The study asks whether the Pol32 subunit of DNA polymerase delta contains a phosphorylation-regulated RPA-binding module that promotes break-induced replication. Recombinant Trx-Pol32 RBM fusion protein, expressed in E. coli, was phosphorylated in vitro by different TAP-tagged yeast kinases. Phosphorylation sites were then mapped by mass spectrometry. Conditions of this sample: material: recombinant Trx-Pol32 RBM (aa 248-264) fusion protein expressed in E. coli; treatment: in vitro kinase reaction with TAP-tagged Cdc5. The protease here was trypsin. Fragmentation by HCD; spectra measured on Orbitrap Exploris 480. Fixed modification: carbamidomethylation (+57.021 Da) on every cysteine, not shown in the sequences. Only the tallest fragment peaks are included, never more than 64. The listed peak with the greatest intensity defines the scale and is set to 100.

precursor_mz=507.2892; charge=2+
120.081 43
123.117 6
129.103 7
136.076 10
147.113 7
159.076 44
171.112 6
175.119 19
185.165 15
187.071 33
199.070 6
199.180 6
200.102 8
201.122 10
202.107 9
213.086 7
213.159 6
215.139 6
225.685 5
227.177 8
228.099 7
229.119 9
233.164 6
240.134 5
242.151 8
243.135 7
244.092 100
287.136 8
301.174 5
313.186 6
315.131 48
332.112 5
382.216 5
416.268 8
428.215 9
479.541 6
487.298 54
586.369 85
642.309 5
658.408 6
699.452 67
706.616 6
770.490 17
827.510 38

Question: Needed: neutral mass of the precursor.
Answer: In daltons, 1012.564, from (m/z − 1.00728) × 2.

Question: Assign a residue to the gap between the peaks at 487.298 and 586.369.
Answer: The gap comes to 99.071. The residue that fits is valine (V), residue mass 99.068.

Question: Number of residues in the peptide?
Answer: 10 residues in total.

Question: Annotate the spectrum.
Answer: y1+ +R at 175.119, y4+ +AQL at 487.298, y5+ +V at 586.369, y6+ +I at 699.452, y7+ +A at 770.490, y8+ +G at 827.510, b2+ +DA at 187.071, b3+ +G at 244.092, b4+ +A at 315.131, b5+ +I at 428.215, a2+ at 159.076, a4+ at 287.136, int(VA) at 171.112, int(IV-CO) at 185.165, int(AQ) at 200.102, int(IV) at 213.159, int(QL) at 242.151, int(AQL) at 313.186

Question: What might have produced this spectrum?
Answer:
* DAGAIVAQLR 99%

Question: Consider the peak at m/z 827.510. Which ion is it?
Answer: Ion y8+ is the peak at m/z 827.510: the last 8 residues (GAIVAQLR), charge 1+.

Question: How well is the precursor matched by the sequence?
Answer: By calculation the m/z is 507.2905, which means an error of -2.7 ppm.

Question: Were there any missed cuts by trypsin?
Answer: It has none.